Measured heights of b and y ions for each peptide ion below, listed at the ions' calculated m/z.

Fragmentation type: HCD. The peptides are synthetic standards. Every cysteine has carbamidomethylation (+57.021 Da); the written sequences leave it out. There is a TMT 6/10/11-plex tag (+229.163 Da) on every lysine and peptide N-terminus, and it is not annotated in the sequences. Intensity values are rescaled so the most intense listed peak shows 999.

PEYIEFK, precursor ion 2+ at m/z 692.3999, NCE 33
- 376.276:569 y1
- 456.266:999 b2
- 523.344:879 y2
- 619.329:639 b3
- 652.387:739 y3
- 732.413:509 b4
- 765.471:500 y4
- 861.456:569 b5
- 928.534:450 y5
- 1008.524:190 b6
- 1057.577:90 y6

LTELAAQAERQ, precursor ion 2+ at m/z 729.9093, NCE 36
- 147.076:350 y1
- 303.178:569 y2
- 343.254:999 b1
- 432.220:80 y3
- 444.302:350 b2
- 503.257:170 y4
- 573.345:879 b3
- 631.316:110 y5
- 656.875:639 b10^2+
- 686.429:639 b4
- 702.353:220 y6
- 757.466:799 b5
- 773.390:330 y7
- 828.503:529 b6
- 886.474:360 y8
- 956.561:280 b7
- 1015.517:180 y9
- 1027.599:140 b8
- 1116.564:689 y10
- 1156.641:230 b9

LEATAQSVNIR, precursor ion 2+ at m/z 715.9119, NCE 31
- 175.119:20 y1
- 343.254:30 b1
- 472.297:20 b2
- 543.334:10 b3
- 644.382:10 b4
- 715.419:60 b5
- 716.405:999 y6
- 843.477:10 b6
- 959.527:20 y9
- 1088.569:20 y10

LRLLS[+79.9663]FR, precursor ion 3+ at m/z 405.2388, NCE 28
- 175.119:420 y1
- 250.181:829 b2^2+
- 306.723:160 b3^2+
- 322.187:999 y2
- 343.254:200 b1
- 363.265:440 b4^2+
- 489.186:110 y3

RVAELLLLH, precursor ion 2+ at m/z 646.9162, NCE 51
- 156.077:999 y1
- 269.161:30 y2
- 343.213:200 b4^2+
- 386.271:150 b1
- 399.755:40 b5^2+
- 485.340:30 b2
- 556.377:40 b3
- 685.419:430 b4
- 798.503:150 b5
- 911.588:50 b6

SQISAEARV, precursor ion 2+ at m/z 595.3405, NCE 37
- 118.086:25 y1
- 274.187:50 y2
- 317.202:225 b1
- 345.224:999 y3
- 445.261:375 b2
- 474.267:25 y4
- 536.801:350 b8^2+
- 545.304:75 y5
- 558.345:275 b3
- 632.336:150 y6
- 645.377:250 b4
- 716.414:300 b5
- 745.420:100 y7
- 845.457:575 b6
- 873.479:75 y8
- 916.494:125 b7

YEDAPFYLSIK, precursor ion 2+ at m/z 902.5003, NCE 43
- 376.276:420 y1
- 393.234:230 b1
- 489.360:130 y2
- 522.276:200 b2
- 576.392:210 y3
- 637.303:999 b3
- 689.476:80 y4
- 708.340:270 b4
- 805.393:70 b5
- 852.539:40 y5
- 952.461:100 b6
- 999.608:10 y6
- 1096.660:30 y7
- 1115.525:50 b7
- 1167.698:20 y8
- 1228.609:10 b8

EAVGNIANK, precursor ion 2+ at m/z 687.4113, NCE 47
- 359.213:999 b1
- 376.276:340 y1
- 430.250:859 b2
- 490.319:190 y2
- 529.318:320 b3
- 561.356:250 y3
- 586.340:330 b4
- 674.440:70 y4
- 700.383:559 b5
- 788.483:40 y5
- 813.467:110 b6
- 845.504:80 y6
- 884.504:50 b7
- 998.547:30 b8

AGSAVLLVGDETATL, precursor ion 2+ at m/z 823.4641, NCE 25
- 132.102:10 y1
- 233.150:230 y2
- 301.207:20 b1
- 304.187:40 y3
- 405.234:50 y4
- 445.261:30 b3
- 516.298:60 b4
- 615.366:270 b5
- 706.325:50 y7
- 728.450:609 b6
- 841.534:899 b7
- 918.478:20 y9
- 940.603:999 b8
- 997.624:170 b9
- 1031.562:20 y10
- 1112.651:120 b10
- 1241.694:200 b11
- 1342.742:120 b12
- 1413.779:70 b13

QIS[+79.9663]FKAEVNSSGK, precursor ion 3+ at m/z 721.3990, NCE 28
- 671.862:10 b7^2+
- 689.409:180 y9^2+
- 721.404:999 y5
- 762.943:20 y10^2+

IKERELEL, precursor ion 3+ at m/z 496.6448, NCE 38
- 132.102:782 y1
- 261.145:130 y2
- 343.254:217 b1
- 350.760:521 b2^2+
- 415.281:999 b3^2+
- 493.332:130 b4^2+
- 557.853:130 b5^2+
- 573.340:434 y7^2+
- 614.395:130 b6^2+
- 659.372:304 y5
- 678.916:174 b7^2+
- 788.415:43 y6